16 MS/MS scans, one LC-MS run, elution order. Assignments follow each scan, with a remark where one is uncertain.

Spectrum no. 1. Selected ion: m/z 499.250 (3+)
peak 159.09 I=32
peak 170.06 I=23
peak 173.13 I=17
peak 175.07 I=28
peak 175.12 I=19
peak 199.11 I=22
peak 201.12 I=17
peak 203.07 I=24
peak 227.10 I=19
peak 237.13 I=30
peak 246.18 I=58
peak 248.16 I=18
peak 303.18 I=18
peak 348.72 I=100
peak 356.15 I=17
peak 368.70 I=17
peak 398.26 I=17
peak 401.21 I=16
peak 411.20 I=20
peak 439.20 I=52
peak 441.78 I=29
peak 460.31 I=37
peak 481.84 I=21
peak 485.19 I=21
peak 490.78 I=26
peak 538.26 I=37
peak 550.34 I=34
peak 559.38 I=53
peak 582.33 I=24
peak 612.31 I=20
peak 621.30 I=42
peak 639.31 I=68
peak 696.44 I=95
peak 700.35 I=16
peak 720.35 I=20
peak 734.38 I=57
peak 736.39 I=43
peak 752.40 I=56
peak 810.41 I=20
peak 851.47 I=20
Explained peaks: y6 at 736.39, a2 at 199.11, b4 at 485.19, b2 at 227.10, y2 at 248.16, y6²⁺ at 368.70, b3 at 356.15
Proposed peptide: PEEEFKPYEVTK (70%); else anything else (30%)

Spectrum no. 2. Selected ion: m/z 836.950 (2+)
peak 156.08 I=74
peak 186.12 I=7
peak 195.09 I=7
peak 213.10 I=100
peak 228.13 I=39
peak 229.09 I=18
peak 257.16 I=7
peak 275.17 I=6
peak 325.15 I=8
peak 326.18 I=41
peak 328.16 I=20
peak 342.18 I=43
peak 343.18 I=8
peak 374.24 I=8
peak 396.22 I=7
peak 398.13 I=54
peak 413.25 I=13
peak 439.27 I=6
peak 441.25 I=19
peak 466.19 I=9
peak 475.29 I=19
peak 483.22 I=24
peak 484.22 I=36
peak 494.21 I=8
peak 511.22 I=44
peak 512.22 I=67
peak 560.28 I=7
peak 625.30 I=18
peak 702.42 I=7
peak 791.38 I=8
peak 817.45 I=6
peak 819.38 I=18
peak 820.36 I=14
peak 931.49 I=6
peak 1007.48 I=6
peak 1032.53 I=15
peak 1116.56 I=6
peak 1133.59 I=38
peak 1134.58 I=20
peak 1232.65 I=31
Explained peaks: b3 at 342.18, b2 at 228.13, y10 at 1133.59, y11 at 1232.65, int. NNV at 328.16, y4 at 475.29, b4 at 441.25, y9 at 1032.53, a4 at 413.25, y3 at 374.24, b3-NH3 at 325.15, y6 at 702.42, y2-H2O at 257.16, y7 at 817.45, y10-NH3 at 1116.56, y8 at 931.49, y2 at 275.17
Proposed peptide: INNVVTTNN[Deamidated]NITVQK (80%); else INNVVTTN[Deamidated]NNITVQK (10%); else INNVVTTNNN[Deamidated]ITVQK (5%)
Too few site-determining ions to place the modification firmly.

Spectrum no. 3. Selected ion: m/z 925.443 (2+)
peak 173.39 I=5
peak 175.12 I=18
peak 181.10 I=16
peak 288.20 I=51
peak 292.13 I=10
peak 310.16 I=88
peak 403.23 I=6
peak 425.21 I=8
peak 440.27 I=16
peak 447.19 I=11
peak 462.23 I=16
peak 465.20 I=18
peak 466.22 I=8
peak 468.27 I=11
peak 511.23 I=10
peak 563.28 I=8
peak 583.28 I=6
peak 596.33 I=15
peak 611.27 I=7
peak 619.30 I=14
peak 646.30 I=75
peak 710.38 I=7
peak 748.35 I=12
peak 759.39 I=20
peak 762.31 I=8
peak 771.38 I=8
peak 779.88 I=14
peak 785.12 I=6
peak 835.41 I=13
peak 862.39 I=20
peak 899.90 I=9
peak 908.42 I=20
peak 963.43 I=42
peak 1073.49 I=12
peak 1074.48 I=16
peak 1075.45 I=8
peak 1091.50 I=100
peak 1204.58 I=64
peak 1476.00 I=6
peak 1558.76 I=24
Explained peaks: none made
Proposed peptide: unidentified

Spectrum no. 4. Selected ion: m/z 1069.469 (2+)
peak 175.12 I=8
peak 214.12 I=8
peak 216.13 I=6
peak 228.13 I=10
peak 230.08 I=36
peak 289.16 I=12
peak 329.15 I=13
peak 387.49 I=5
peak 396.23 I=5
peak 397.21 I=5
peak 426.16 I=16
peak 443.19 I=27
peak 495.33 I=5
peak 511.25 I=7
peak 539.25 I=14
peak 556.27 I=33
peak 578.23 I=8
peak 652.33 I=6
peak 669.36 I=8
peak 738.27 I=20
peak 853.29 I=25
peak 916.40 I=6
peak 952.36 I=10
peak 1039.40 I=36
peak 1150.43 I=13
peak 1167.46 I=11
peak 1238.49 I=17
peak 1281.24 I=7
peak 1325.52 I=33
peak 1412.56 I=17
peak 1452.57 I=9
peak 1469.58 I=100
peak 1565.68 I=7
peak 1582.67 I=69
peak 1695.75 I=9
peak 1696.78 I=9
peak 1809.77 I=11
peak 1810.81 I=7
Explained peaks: y13 at 1469.58, y14 at 1582.67, y8 at 1039.40, b2 at 230.08, b5 at 556.27, y11 at 1325.52, b4 at 443.19, y6 at 853.29, y5 at 738.27, y12 at 1412.56, y10 at 1238.49, b4-NH3 at 426.16, b5-NH3 at 539.25, b3 at 329.15, y9-NH3 at 1150.43, y2 at 289.16, y16 at 1809.77, y9 at 1167.46, int. NI at 228.13, y7 at 952.36, y13-NH3 at 1452.57, y15 at 1695.75, y1 at 175.12, b6 at 669.36, y4 at 578.23, int. VN at 214.12, b6-NH3 at 652.33
Proposed peptide: NN[Deamidated]VNILGSSAQSVDC[Carbamidomethyl]C[Carbamidomethyl]ENR (80%); else N[Deamidated]NVNILGSSAQSVDC[Carbamidomethyl]C[Carbamidomethyl]ENR (15%)
Too few site-determining ions to place the modification firmly.

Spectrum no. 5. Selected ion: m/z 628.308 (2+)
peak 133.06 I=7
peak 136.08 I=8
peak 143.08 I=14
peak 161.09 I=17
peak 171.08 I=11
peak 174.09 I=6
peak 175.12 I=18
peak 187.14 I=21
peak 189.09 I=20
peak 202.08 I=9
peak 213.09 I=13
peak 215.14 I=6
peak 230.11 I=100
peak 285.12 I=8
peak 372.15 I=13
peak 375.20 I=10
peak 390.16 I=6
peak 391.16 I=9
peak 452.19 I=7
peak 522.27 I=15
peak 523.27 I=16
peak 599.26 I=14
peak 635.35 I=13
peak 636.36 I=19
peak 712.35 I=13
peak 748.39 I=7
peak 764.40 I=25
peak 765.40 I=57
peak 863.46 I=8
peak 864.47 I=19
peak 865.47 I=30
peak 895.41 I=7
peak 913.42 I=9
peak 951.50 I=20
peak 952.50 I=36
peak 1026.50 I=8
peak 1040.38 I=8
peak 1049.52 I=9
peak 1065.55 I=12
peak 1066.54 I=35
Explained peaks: y2 at 230.11, b5 at 599.26, y2-NH3 at 213.09, b6 at 712.35, int. NEF at 391.16, b8 at 913.42, b9 at 1026.50, y1 at 133.06, b4 at 452.19, b8-H2O at 895.41
Proposed peptide: AHNEFISNLPN (99%)
Matched intensity: 27% | Bond coverage: 6 of 10 | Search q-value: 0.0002 | Order not fixed by the main ion series: A1-E4, S7-N8

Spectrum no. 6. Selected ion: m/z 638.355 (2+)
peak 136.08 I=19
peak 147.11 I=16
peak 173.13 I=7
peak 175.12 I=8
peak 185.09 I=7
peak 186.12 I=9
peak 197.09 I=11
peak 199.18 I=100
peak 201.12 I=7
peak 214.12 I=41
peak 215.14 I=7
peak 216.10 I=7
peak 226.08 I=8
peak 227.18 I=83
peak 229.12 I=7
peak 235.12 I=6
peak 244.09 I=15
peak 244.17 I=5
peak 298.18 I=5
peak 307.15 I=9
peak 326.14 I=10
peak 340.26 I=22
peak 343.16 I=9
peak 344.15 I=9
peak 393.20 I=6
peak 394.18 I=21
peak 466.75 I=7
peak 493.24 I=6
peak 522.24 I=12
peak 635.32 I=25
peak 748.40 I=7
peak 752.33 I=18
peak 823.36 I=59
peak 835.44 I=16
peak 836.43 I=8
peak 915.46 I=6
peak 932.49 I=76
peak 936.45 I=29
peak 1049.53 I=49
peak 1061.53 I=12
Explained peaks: a2 at 199.18, b2 at 227.18, y8 at 823.36, y10 at 1049.53, y9 at 936.45, b3 at 340.26, y3 at 394.18, y7 at 752.33, y1 at 147.11, int. ADG at 244.09, y2 at 307.15, y4 at 493.24
Proposed peptide: IILIADGSVSC[Carbamidomethyl]K (99%)
Matched intensity: 55% | Bond coverage: 8 of 11 | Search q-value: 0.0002 | Order not fixed by the main ion series: D6-S8

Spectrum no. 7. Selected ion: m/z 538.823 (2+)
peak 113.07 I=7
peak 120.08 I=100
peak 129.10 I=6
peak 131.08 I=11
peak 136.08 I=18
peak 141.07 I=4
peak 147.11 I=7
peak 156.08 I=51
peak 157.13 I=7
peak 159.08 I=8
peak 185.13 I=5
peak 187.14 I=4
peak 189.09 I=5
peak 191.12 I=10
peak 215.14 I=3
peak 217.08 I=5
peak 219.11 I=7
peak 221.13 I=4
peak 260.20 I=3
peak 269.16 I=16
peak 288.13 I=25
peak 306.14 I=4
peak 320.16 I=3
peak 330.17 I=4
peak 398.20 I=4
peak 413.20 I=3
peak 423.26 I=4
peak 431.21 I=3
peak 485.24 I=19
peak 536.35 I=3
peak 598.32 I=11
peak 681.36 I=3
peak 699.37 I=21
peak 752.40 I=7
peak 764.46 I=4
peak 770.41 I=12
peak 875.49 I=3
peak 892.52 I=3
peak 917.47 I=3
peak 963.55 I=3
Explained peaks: immonium Y at 136.08, y1 at 147.11, a2 at 157.13, y1-H2O at 129.10, b2 at 185.13, y6 at 764.46, y3 at 423.26, y7-NH3 at 875.49, y2 at 260.20, y8 at 963.55, y7 at 892.52
Proposed peptide: LAQEVLYLK (90%)
Matched intensity: 15% | Bond coverage: 6 of 8 | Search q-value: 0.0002 | Order not fixed by the main ion series: E4-L6

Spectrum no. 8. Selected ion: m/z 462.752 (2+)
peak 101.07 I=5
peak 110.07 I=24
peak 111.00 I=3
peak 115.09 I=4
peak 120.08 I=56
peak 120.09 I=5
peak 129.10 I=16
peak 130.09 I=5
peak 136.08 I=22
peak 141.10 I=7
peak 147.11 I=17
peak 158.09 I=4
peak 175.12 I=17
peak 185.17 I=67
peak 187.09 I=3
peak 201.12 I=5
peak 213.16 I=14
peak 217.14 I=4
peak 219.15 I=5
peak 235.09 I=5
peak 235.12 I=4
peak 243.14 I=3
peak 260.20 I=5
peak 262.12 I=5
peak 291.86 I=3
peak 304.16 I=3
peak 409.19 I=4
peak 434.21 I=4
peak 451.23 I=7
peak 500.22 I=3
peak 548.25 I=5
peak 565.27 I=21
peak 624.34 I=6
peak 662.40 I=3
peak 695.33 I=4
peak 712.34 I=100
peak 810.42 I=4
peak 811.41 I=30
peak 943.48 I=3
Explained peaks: y5 at 712.34, a2 at 185.17, immonium F at 120.08, y6 at 811.41, y4 at 565.27, y1 at 175.12, b2 at 213.16, y3 at 451.23, int. FN at 262.12, y4-NH3 at 548.25, y1-NH3 at 158.09, y3-NH3 at 434.21, int. FNF at 409.19, y2 at 304.16
Proposed peptide: IVFNFER (99%)
Matched intensity: 67% | Bond coverage: 6 of 6 | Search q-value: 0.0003 | Order not fixed by the main ion series: none

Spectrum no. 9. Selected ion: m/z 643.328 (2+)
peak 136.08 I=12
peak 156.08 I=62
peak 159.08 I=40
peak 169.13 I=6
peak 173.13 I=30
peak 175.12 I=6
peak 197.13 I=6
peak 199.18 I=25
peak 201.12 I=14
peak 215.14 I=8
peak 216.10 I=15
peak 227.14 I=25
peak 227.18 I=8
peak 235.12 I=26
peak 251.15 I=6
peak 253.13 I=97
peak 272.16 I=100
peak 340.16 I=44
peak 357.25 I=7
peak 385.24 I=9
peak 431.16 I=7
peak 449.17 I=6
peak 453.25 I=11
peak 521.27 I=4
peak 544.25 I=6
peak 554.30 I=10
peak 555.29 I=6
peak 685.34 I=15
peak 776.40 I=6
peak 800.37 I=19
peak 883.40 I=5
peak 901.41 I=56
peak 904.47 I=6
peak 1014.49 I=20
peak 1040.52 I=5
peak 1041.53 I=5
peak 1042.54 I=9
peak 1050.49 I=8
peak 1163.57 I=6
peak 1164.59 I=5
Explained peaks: b3 at 272.16, y2 at 253.13, y1 at 156.08, y8 at 901.41, y3 at 340.16, b2 at 159.08, int. IS-CO at 173.13, y2-H2O at 235.12, int. LI-CO at 199.18, y9 at 1014.49, y7 at 800.37, y6 at 685.34, int. IS at 201.12, y4 at 453.25, y5 at 554.30, b4 at 385.24, int. IT at 215.14, int. LI at 227.18, a4 at 357.25, int. IT-H2O at 197.13, int. TDMT at 449.17, y10-H2O²⁺ at 555.29, y8-H2O at 883.40
Proposed peptide: SALITDMTISPH (99%)
Matched intensity: 82% | Bond coverage: 10 of 11 | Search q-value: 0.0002 | Order not fixed by the main ion series: S1-A2

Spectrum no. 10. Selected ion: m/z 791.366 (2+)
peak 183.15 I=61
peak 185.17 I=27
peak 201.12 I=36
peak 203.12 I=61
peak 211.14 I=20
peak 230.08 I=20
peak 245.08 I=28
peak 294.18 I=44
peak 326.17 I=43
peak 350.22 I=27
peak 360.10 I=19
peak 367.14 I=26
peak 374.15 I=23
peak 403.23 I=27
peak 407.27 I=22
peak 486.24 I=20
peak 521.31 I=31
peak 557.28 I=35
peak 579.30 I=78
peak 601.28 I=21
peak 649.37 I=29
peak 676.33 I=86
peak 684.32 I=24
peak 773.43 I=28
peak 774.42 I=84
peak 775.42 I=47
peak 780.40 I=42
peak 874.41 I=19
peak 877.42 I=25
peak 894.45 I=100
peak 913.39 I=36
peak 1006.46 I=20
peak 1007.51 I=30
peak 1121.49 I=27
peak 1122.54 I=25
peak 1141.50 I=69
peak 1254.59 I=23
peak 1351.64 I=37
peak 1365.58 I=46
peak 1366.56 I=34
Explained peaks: y7 at 894.45, y2 at 294.18, y6 at 780.40, y4 at 521.31, y5 at 649.37, y7-NH3 at 877.42, y3 at 407.27
Proposed peptide: TNDEDINMQNLFK (99%)
Matched intensity: 19% | Bond coverage: 6 of 12 | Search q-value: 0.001 | Order not fixed by the main ion series: T1-I6, F12-K13

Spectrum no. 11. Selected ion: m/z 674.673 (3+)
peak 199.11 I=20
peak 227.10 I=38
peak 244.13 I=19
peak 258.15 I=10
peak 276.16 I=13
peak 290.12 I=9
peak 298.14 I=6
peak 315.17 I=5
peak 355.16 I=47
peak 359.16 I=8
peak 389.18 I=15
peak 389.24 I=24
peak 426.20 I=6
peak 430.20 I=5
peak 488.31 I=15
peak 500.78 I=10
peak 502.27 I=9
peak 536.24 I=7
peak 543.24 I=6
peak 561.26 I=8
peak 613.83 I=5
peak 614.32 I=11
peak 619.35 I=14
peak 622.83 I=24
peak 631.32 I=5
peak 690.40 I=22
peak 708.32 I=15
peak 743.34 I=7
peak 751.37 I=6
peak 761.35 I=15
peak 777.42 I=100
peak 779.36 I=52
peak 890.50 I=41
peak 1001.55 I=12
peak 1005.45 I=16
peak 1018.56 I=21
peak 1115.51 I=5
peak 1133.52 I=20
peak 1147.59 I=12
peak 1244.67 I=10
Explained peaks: none made
Proposed peptide: unknown

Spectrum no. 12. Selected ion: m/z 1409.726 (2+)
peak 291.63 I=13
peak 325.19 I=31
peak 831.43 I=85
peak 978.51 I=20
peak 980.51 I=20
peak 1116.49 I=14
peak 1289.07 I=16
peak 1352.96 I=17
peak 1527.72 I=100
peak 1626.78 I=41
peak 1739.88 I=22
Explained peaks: y14 at 1527.72, y8 at 831.43, y15 at 1626.78, int. PVQ at 325.19, y16 at 1739.88, b10 at 980.51, y9 at 978.51
Proposed peptide: IVEPVQGEAGVIVPSDSYFPGVASLC[Carbamidomethyl]K (60%); else anything else (40%)

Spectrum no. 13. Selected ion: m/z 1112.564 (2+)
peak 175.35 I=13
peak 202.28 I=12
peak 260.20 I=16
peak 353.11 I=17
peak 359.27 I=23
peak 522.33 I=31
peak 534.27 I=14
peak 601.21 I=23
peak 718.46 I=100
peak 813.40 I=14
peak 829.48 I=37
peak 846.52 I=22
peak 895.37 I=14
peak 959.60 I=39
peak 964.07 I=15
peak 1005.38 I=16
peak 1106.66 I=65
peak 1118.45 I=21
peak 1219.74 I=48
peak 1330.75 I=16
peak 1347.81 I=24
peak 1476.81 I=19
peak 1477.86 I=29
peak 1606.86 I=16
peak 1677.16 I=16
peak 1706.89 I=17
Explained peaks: y6 at 718.46, y9 at 1106.66, y10 at 1219.74, y8 at 959.60, y7-NH3 at 829.48, y4 at 522.33, y11 at 1347.81, y3 at 359.27, b6-H2O at 601.21, y7 at 846.52, b10 at 1118.45, b9 at 1005.38, y2 at 260.20
Proposed peptide: N[Deamidated]GSEETEEQLFIQPVYVLK (98%)
Matched intensity: 69% | Bond coverage: 9 of 18 | Order not fixed by the main ion series: N1-E8, P14-V15, L18-K19

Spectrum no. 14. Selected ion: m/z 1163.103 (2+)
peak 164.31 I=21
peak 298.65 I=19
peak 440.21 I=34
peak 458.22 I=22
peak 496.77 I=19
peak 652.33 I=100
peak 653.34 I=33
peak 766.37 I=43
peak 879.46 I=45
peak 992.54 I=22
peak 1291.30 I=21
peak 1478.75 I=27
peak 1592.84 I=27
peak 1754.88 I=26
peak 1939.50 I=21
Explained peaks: y6 at 652.33, y8 at 879.46, y7 at 766.37, y13 at 1478.75, y15 at 1754.88, y9 at 992.54
Proposed peptide: ISIEGAYIEDELLLNPSSFSK (90%)
Matched intensity: 55% | Bond coverage: 6 of 20 | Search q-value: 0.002 | Order not fixed by the main ion series: I1-A6, Y7-I8, E9-L12, P16-K21

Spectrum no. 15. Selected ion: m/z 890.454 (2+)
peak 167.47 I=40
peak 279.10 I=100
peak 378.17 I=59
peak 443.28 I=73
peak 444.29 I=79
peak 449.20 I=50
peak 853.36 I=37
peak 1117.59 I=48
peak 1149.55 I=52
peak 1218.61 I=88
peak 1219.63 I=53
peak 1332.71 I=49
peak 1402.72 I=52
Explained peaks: b2 at 279.10, y10 at 1218.61, b3 at 378.17, b10 at 1149.55, y12 at 1402.72, b4 at 449.20
Proposed peptide: YDVAITEDELEELLK (90%)
Matched intensity: 51% | Bond coverage: 5 of 14 | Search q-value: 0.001 | Order not fixed by the main ion series: Y1-D2, T6-L10, E11-K15

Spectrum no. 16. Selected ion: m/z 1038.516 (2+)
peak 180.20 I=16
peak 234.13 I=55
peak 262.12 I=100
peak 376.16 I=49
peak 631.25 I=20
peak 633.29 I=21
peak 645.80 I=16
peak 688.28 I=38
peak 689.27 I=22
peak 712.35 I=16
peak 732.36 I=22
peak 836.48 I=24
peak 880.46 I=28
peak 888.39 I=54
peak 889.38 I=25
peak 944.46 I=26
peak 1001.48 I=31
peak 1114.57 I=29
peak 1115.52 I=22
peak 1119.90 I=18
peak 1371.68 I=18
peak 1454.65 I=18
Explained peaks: b2 at 262.12, a2 at 234.13, y8 at 888.39, b3 at 376.16, y6 at 688.28, y9 at 1001.48, y10 at 1114.57, b9-H2O at 944.46, y5 at 631.25, y13 at 1371.68
Proposed peptide: NFNIDTGSILISIGHIDSC[Carbamidomethyl] (90%)
Matched intensity: 63% | Bond coverage: 8 of 18 | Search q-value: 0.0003 | Order not fixed by the main ion series: N1-F2, I4-T6, G7-I9, S12-I13, H15-C19

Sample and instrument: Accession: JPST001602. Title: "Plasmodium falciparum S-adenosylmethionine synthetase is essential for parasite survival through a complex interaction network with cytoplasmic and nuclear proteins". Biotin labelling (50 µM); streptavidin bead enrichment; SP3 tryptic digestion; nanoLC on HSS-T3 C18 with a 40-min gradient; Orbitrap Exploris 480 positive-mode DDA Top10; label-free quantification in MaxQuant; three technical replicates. The sample: organism: Plasmodium falciparum; strain: NF54; extract: streptavidin pull-down of biotinylated proteins; method: nanoLC-MS/MS Orbitrap Exploris 480 DDA positive mode. Protein digestion was performed with trypsin. Fragmentation = HCD.